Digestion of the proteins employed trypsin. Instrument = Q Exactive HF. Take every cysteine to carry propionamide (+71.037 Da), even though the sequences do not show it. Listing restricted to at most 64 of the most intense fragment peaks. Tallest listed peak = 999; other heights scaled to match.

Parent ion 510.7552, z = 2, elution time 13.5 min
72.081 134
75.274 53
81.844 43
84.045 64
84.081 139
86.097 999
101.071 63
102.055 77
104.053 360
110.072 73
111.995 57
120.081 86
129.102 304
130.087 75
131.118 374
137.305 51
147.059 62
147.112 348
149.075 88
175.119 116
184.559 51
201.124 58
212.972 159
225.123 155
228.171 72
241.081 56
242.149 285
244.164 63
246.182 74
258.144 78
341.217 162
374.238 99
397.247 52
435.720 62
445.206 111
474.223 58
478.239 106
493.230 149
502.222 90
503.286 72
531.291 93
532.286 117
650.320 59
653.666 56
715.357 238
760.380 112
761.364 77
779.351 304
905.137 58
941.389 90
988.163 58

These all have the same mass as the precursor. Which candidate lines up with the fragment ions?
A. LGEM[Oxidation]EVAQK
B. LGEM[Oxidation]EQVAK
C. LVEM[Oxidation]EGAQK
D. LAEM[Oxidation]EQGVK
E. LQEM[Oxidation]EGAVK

E
Matched ions (b and y): 1 for A, 1 for B, 1 for C, 2 for D and 7 for E.

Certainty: 0.99
Peak annotations: 147.112 (y1 +K), 246.182 (y2 +V), 374.238 (y4 +GA), 503.286 (y5 +E), 650.320 (y6 +M[Oxidation]), 779.351 (y7 +E), 242.149 (b2 +LQ), 129.102 (y1-H2O), 130.087 (y1-NH3), 228.171 (y2-H2O), 715.357 (y7-CH4SO), 761.364 (y7-H2O), 445.206 (y8-H2O 2+), 225.123 (b2-NH3), 72.081 (immonium V), 84.045 (immonium E-H2O), 84.081 (immonium K-NH3), 86.097 (immonium L/I), 101.071 (immonium Q), 102.055 (immonium E), 104.053 (immonium M)